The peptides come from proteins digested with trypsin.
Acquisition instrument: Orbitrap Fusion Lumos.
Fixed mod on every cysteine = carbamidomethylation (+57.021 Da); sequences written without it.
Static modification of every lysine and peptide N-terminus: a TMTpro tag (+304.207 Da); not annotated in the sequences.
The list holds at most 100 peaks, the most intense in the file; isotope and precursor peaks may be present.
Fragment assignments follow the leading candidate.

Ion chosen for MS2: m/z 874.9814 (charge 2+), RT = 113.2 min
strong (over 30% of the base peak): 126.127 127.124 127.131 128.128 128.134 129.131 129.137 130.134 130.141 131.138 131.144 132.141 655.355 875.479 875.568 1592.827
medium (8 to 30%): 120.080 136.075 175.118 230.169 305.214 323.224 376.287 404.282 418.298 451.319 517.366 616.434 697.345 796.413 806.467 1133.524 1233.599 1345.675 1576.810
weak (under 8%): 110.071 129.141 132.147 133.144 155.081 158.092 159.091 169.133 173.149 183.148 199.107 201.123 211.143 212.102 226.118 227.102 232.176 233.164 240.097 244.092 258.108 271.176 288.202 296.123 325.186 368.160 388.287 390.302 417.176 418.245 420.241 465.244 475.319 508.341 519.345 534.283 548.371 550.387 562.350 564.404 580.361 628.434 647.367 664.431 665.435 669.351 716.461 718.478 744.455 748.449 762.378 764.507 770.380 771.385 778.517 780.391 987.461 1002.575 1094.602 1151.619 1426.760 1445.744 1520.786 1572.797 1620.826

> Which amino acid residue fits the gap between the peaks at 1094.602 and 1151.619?
For a gap of 57.017, the match is glycine (G), with residue mass 57.021.

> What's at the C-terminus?
Arginine, i.e. R.

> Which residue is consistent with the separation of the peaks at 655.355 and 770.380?
For a gap of 115.025, the match is aspartate (D), with residue mass 115.027.

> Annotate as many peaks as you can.
- immonium F, 120.080
- reporter, 126.127
- reporter, 127.124
- reporter, 127.131
- reporter, 128.128
- reporter, 128.134
- reporter, 129.131
- reporter, 129.137
- reporter, 129.141
- reporter, 130.134
- reporter, 130.141
- reporter, 131.138
- reporter, 131.144
- reporter, 132.141
- reporter, 132.147
- reporter, 133.144
- immonium Y, 136.075
- y1-NH3, 158.092
- y1, 175.118
- y2-NH3, 271.176
- y2, 288.202
- tag ion, 305.214
- int GYF, 368.160
- a1, 376.287
- b1, 404.282
- y3-NH3, 418.245
- b2, 517.366
- b3, 616.434
- y5, 655.355
- y6, 770.380
- b7, 1094.602
- y9, 1133.524
- b8, 1151.619
- y11, 1345.675

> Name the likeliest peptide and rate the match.
VLVFSEDGYFLR [99%]

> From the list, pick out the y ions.
y1, y2, y5, y6, y9 and y11.

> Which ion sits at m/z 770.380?
At m/z 770.380: y6, corresponding to the last 6 residues (DGYFLR), charge 1+.